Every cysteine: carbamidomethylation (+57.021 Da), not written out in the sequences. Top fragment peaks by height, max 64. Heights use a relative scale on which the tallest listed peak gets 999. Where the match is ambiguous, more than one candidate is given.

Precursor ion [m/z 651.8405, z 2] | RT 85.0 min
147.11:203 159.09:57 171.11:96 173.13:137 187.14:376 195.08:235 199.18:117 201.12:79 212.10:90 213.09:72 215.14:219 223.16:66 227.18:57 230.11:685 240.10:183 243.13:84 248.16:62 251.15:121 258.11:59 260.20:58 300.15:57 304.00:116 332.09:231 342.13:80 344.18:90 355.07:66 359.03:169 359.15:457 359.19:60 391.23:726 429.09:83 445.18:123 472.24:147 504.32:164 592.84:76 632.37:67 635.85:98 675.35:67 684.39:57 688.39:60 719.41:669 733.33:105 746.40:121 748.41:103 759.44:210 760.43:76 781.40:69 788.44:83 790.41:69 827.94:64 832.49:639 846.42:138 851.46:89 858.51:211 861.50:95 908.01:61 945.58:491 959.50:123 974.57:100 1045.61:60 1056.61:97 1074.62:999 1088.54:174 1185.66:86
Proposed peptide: TLELLDELGDGK - 90%
Mods: none
Elemental formula: C56H95N13O22
Precursor mass error: -3.8 ppm
Matched intensity: 18%
Bond coverage: 5 of 11
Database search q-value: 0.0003
Source protein: Double-stranded RNA-specific adenosine deaminase (ADAR, A0AAA9S255)
Protein positions: 216-227
Measured neutral mass: 1301.666 Da
Interpreted peaks: 147.11 = y1, 187.14 = a2, 215.14 = b2, 344.18 = b3, 359.15 = y4-NH3, 472.24 = y5-NH3, 733.33 = y7, 846.42 = y8, 959.50 = y9, 1088.54 = y10
Further peaks fit a co-eluting peptide: TQELLSQLPFK, 2+, precursor 652.37. Ions: 230.11 = b2, 391.23 = y3, 504.32 = y4, 632.37 = y5, 719.41 = y6, 832.49 = y7, 945.58 = y8, 1074.62 = y9

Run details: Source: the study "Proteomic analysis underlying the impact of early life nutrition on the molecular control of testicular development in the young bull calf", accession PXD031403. Source organism: Bos taurus. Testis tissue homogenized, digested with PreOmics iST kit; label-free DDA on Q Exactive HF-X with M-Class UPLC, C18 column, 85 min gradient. Recorded for this sample: material: testes parenchyma. Proteins were digested with trypsin. Fragmentation | HCD.